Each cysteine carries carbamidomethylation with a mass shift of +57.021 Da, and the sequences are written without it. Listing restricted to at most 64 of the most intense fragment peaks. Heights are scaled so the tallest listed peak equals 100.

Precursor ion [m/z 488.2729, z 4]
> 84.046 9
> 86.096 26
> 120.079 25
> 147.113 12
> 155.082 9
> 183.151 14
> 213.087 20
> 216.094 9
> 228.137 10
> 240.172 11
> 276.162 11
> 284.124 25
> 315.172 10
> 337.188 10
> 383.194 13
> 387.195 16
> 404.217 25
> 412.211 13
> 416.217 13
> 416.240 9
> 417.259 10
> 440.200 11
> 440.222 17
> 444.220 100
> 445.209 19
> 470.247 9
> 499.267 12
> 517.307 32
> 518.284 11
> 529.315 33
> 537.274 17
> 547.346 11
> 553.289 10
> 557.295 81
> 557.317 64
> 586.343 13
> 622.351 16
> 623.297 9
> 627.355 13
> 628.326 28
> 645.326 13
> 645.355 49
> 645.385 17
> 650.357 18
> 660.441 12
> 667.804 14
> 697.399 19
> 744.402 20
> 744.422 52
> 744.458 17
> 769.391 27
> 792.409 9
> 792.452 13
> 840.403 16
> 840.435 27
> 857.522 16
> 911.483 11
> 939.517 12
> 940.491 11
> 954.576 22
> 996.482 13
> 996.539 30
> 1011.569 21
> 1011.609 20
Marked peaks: 147.113 (y1); 404.217 (y3); 517.307 (y4); 645.355 (y5); 744.422 (y6); 857.522 (y7); 954.576 (y8); 1011.569 (y9); 697.399 (y13++); 315.172 (b3); 444.220 (b4); 557.295 (b5); 769.391 (b7); 840.435 (b8); 470.247 (b9++); 387.195 (y3-NH3); 627.355 (y5-H2O); 628.326 (y5-NH3); 529.315 (a5); 155.082 (int GP); 213.087 (int PD); 228.137 (int VQ); 284.124 (int PDA); 383.194 (int PDAV); 84.046 (immonium E-H2O); 86.096 (immonium L/I)
Leading candidate: RSAELPDAVGPIVQLQEK [confident, 99%]
Formula: C85H144N24O28
Matched intensity: 55%
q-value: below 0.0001

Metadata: The specimen is from Homo sapiens. Tryptic peptides from 4 µg cell lysate, injected onto 2 m monolithic silica C18 capillary column (100 µm i.d.), 8 h gradient at 500 nL/min, TripleTOF 5600. Recorded for this sample: material: induced pluripotent stem cells; strain: 32R1-P32. Peptides were generated by digestion with trypsin. Spectra from TripleTOF 5600.